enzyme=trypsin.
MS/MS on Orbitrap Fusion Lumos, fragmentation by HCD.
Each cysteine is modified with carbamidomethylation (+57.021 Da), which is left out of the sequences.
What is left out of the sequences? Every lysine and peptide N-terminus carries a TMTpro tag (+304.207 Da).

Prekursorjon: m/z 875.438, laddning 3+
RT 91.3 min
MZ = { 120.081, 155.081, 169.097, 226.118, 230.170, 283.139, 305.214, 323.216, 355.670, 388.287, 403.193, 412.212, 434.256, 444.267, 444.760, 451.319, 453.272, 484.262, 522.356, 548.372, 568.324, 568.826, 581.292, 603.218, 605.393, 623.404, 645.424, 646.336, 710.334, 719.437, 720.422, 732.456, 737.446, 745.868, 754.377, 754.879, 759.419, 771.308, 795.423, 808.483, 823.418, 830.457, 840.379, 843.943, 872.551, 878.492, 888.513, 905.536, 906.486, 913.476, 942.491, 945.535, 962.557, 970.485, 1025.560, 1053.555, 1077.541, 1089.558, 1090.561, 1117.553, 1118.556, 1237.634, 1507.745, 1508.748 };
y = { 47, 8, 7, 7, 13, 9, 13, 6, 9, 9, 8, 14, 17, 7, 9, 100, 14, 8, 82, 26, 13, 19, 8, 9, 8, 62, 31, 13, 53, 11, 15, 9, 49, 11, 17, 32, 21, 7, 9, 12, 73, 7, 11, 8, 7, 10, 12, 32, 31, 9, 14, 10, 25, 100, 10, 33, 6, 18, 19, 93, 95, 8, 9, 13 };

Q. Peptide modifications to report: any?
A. Yes, it carries oxidation on M2.

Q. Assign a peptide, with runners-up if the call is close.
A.
  EM[Oxidation]ELFFPSSGGCGPANTAK - very strong, 99%

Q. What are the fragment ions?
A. 451.319 y1; 970.485 b5; 1118.556 b6 isotope; 1117.553 b6; 522.356 y2; 823.418 b4; 623.404 y3; 710.334 b3; 737.446 y4; 120.081 imm. F; 1053.555 b6-CH4SO; 905.536 y6; 906.486 b5-CH4SO; 962.557 y7; 759.419 b4-CH4SO; 1090.561 a6 isotope; 1089.558 a6; 434.256 b1; 754.377 y13++; 720.422 y4-NH3; 942.491 a5; 453.272 y6++; 1508.748 y13 isotope; 305.214 cleaved tag; 646.336 b3-CH4SO; 888.513 y6-NH3; 808.483 y5; 719.437 y4-H2O; 745.868 y13-NH3++; 945.535 y7-NH3; 444.760 y6-NH3++; 283.139 internal-PAN; 1507.745 y13; 795.423 a4; 581.292 b2; 605.393 y3-H2O; 155.081 internal-GP; 1237.634 b8-CH4SO; 444.267 y6-H2O++; 226.118 internal-GPA; 169.097 internal-PA

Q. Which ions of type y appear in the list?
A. y1, y2, y3, y4, y5, y6, y7 and y13.

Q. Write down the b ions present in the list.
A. b1, b2, b3, b4, b5 and b6.